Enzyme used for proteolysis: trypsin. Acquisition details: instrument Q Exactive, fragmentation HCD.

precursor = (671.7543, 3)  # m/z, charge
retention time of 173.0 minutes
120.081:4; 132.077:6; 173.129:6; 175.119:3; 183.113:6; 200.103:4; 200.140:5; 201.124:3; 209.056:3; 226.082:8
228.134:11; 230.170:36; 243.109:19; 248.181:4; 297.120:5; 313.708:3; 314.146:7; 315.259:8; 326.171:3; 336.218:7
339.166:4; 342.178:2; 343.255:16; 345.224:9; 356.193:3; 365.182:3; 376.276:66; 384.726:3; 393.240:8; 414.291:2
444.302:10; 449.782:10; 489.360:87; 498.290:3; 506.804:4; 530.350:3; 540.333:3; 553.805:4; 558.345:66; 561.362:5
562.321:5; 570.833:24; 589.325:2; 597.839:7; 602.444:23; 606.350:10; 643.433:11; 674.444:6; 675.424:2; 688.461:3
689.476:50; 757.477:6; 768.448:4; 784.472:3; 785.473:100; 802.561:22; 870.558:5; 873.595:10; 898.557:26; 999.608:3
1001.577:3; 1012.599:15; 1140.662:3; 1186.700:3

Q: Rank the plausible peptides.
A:
- [TMT6plex]-ITNININQALSILK[TMT6plex] (very strong)

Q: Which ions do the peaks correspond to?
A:
- 173.129: int. LS-28
- 183.113: int. LS-18
- 200.103: int. QA
- 200.140: int. NI-28
- 201.124: int. LS
- 228.134: int. NI
- 230.170: cleaved tag
- 243.109: int. NQ
- 314.146: int. NQA
- 315.259: a1
- 342.178: int. NIN
- 343.255: b1
- 356.193: int. INQ
- 376.276: y1
- 444.302: b2
- 489.360: y2
- 530.350: a3
- 540.333: b3-18
- 558.345: b3
- 602.444: y3
- 689.476: y4
- 757.477: a5
- 768.448: b5-17
- 785.473: b5
- 802.561: y5
- 870.558: a6
- 873.595: y6
- 898.557: b6
- 1012.599: b7
- 1140.662: b8

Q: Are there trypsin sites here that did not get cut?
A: Missed sites: 0.

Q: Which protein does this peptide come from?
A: Kinetochore-associated protein 1 (KNTC1, P50748), residues 1544 to 1557.